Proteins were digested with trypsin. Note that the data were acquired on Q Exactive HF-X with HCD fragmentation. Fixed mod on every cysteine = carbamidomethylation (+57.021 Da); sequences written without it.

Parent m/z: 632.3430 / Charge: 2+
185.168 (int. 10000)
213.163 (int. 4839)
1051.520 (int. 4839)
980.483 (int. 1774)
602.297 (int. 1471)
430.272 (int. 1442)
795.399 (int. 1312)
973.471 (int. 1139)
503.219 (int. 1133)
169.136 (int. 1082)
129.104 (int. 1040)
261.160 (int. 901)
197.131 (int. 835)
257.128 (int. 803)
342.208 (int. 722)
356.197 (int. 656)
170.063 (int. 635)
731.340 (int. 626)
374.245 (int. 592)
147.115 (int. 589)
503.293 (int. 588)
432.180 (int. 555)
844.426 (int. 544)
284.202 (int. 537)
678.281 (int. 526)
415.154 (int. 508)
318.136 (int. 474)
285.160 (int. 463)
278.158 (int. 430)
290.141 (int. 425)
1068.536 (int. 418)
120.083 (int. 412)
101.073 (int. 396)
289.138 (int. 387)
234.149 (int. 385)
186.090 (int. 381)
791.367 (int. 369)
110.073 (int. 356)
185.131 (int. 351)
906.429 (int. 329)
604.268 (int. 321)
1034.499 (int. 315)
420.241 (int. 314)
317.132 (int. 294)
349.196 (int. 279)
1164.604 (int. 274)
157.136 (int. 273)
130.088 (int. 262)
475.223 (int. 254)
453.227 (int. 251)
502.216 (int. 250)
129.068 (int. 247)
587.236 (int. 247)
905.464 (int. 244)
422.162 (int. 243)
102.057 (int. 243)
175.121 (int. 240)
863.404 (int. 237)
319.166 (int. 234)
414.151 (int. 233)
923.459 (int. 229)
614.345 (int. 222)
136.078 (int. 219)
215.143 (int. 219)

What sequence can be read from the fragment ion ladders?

Taking the precursor at m/z 632.3430 with its charge of 2+, we get a neutral mass of 1262.671 Da.

The y series goes from the C-terminus, and its starting value is water plus a proton (19.018):
y1 147.115: +128.097 = K
y2 261.160: +114.045 = N
y3 374.245: +113.085 = L/I
y4 503.293: +129.048 = E
y6 795.399: +292.106 = possibly E + Y (order not shown)
y7 923.459: +128.060 = Q
y8 980.483: +57.024 = G
y9 1051.520: +71.037 = A
y10 1164.604: +113.084 = L/I
Mass difference, last y ion to MH+: 99.07 = V

Reading the b ions from the N-terminus, with a proton (1.007) as the start:
b2 213.163: +212.156 = possibly L/I + V (order not shown)
b3 284.202: +71.039 = A

Putting the steps together: VLAGQ(292.106 Da)ELNK. This is not a full sequence. L is written for L/I.

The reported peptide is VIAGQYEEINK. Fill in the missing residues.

YE accounts for the 292.106 gap (calc. 292.106).
Its calculated mass is 1262.651 Da, and the precursor gives 1262.671.

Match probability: 0.99
Fragment matches: 147.115 y1; 261.160 y2; 374.245 y3; 503.293 y4; 795.399 y6; 923.459 y7; 980.483 y8; 1051.520 y9; 1164.604 y10; 213.163 b2; 284.202 b3; 129.104 y1-H2O; 130.088 y1-NH3; 906.429 y7-NH3; 453.227 y7-H2O 2+; 1034.499 y9-NH3; 185.168 a2; 129.068 internal AG; 157.136 internal IA-CO; 185.131 internal IA; 186.090 internal GQ; 257.128 internal AGQ; 422.162 internal YEE; 101.073 immonium Q; 102.057 immonium E; 136.078 immonium Y